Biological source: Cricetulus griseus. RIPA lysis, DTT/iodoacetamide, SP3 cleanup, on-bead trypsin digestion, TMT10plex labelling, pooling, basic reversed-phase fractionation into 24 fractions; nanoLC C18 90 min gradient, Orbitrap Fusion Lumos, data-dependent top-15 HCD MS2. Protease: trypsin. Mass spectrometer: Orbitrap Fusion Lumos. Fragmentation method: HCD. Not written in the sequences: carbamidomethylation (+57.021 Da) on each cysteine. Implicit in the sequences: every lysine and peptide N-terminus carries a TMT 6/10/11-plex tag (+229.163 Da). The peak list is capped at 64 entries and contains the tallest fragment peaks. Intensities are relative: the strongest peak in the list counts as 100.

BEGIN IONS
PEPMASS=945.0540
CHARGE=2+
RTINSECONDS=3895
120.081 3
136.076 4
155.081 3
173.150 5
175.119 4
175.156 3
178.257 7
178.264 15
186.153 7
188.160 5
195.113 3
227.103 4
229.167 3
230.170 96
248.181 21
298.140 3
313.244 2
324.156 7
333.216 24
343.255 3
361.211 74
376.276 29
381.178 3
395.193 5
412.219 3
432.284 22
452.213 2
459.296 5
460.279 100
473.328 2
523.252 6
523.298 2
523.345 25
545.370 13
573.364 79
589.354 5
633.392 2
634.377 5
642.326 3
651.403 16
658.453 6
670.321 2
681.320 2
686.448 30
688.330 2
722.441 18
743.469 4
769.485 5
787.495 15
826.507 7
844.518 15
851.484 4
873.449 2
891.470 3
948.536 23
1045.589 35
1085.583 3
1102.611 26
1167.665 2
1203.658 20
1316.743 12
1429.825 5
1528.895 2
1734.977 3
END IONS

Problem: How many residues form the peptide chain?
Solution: 13 residues.

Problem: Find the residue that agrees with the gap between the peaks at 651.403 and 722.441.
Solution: A gap of 71.038 fits alanine (A), residue mass 71.037.

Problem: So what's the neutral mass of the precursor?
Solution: From (m/z − 1.00728) × 2 we get 1888.093 Da.

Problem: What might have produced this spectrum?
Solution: MVIITGPPEAQFK
How sure: 0.99

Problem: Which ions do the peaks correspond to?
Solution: 120.081 is immonium F, 155.081 is GP internal, 195.113 is PP internal, 227.103 is PE internal, 230.170 is tag ion, 298.140 is PEA internal, 324.156 is PPE internal, 333.216 is a1+, 361.211 is b1+, 376.276 is y1+, 381.178 is GPPE internal, 395.193 is PPEA internal, 432.284 is a2+, 460.279 is b2+, 523.252 is PPEAQ internal, 523.298 is y7++, 523.345 is y2+, 545.370 is a3+, 573.364 is b3+, 633.392 is y3-H2O+, 634.377 is y3-NH3+, 651.403 is y3+, 658.453 is a4+, 670.321 is PPEAQF internal, 686.448 is b4+, 722.441 is y4+, 769.485 is b5-H2O+, 787.495 is b5+, 826.507 is b6-H2O+, 844.518 is b6+, 851.484 is y5+, 948.536 is y6+, 1045.589 is y7+, 1085.583 is y8-NH3+, 1102.611 is y8+, 1167.665 is b9+, 1203.658 is y9+, 1316.743 is y10+, 1429.825 is y11+, 1528.895 is y12+

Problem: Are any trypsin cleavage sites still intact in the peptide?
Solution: Count: 0.

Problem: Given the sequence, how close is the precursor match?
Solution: That is an error of +1.9 ppm, since the calculated m/z is 945.0522.